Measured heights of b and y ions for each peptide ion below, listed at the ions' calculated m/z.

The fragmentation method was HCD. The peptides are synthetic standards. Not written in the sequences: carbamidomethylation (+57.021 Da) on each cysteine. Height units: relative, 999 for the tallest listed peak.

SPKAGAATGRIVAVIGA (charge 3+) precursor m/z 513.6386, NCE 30
```
147.076|420 <y2>
157.097|30 <b3++>
185.092|30 <b2>
260.160|100 <y3>
313.187|40 <b3>
384.224|50 <b4>
441.246|10 <b5>
449.249|20 <b10++>
505.791|40 <b11++>
512.283|20 <b6>
514.317|80 <y11++>
555.325|110 <b12++>
583.320|20 <b7>
590.844|679 <b13++>
640.378|999 <b14++>
696.920|130 <b15++>
725.430|40 <b16++>
726.438|30 <y16++>
1180.680|20 <b13>
1279.748|30 <b14>
```

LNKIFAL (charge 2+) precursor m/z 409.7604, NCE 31
```
132.102|999 <y1>
203.139|390 <y2>
228.134|150 <b2>
350.207|80 <y3>
356.229|799 <b3>
469.313|250 <b4>
591.386|270 <y5>
616.382|170 <b5>
687.419|150 <b6>
705.429|230 <y6>
```

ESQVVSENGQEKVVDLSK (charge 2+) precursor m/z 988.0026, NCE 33
```
147.113|169 <y1>
217.082|52 <b2>
234.145|493 <y2>
345.140|999 <b3>
347.229|402 <y3>
444.209|921 <b4>
462.256|480 <y4>
543.277|169 <b5>
561.324|337 <y5>
608.830|65 <y11++>
630.309|39 <b6>
660.393|221 <y6>
673.352|26 <y12++>
716.868|169 <y13++>
766.402|156 <y14++>
788.488|169 <y7>
815.936|143 <y15++>
873.395|104 <b8>
917.530|104 <y8>
923.481|26 <y17++>
1102.610|208 <y10>
1216.653|272 <y11>
1345.696|117 <y12>
1414.681|104 <b13>
1432.728|532 <y13>
1531.796|221 <y14>
1628.776|26 <b15>
```

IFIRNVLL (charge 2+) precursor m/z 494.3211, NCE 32
```
132.102|200 <y1>
245.186|120 <y2>
261.160|130 <b2>
322.698|70 <b5++>
372.232|50 <b6++>
530.345|50 <b4>
614.398|120 <y5>
644.388|410 <b5>
727.482|679 <y6>
743.456|999 <b6>
856.540|370 <b7>
874.551|380 <y7>
```

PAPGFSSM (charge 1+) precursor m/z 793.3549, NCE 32
```
150.058|20 <y1>
169.097|70 <b2>
237.090|80 <y2>
323.171|50 <b4>
324.122|40 <y3>
470.240|40 <b5>
471.191|40 <y4>
528.212|20 <y5>
557.272|20 <b6>
625.265|999 <y6>
696.302|80 <y7>
```

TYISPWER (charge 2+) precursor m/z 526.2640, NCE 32
```
175.119|100 <y1>
265.118|470 <b2>
294.150|110 <y4++>
304.162|10 <y2>
337.666|20 <y5++>
378.202|30 <b3>
465.234|10 <b4>
490.241|30 <y3>
587.294|350 <y4>
674.326|759 <y5>
787.410|999 <y6>
950.473|40 <y7>
```

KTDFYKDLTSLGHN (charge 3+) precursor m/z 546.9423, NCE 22
```
133.061|180 <y1>
230.150|70 <b2>
264.132|20 <y5++>
270.120|40 <y2>
314.656|40 <y6++>
327.141|130 <y3>
345.177|90 <b3>
371.198|30 <y7++>
392.205|20 <b6++>
440.225|100 <y4>
449.719|220 <b7++>
492.245|100 <b4>
492.759|90 <y9++>
506.261|340 <b8++>
527.257|360 <y5>
556.785|240 <b9++>
574.291|50 <y10++>
600.301|80 <b10++>
628.305|370 <y6>
647.825|220 <y11++>
655.309|170 <b5>
656.843|90 <b11++>
685.354|50 <b12++>
705.338|270 <y12++>
741.389|90 <y7>
753.883|210 <b13++>
755.862|999 <y13++>
783.404|80 <b6>
856.416|120 <y8>
898.430|30 <b7>
984.511|20 <y9>
```

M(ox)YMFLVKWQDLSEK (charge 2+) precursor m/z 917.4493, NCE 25
```
147.113|285 <y1>
276.155|143 <y2>
311.106|714 <b2>
363.187|428 <y3>
442.146|856 <b3>
476.271|714 <y4>
589.215|285 <b4>
591.298|285 <y5>
702.299|285 <b5>
719.357|285 <y6>
762.400|285 <y12++>
801.367|428 <b6>
905.436|999 <y7>
1033.531|999 <y8>
1132.600|714 <y9>
1245.684|571 <y10>
1358.627|285 <b10>
1392.752|571 <y11>
1523.793|143 <y12>
```

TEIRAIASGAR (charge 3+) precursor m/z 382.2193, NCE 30
```
175.119|100 <y1>
231.098|110 <b2>
246.156|40 <y2>
250.645|30 <b4++>
303.178|130 <y3>
390.210|370 <y4>
401.238|70 <y8++>
457.780|999 <y9++>
461.247|370 <y5>
500.283|80 <b4>
522.301|559 <y10++>
571.320|170 <b5>
574.331|50 <y6>
645.368|70 <y7>
684.404|50 <b6>
```

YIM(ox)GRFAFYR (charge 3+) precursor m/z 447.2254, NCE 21
```
277.155|70 <b2>
424.190|20 <b3>
458.743|140 <y7++>
485.251|20 <y3>
532.261|999 <y8++>
588.803|310 <y9++>
```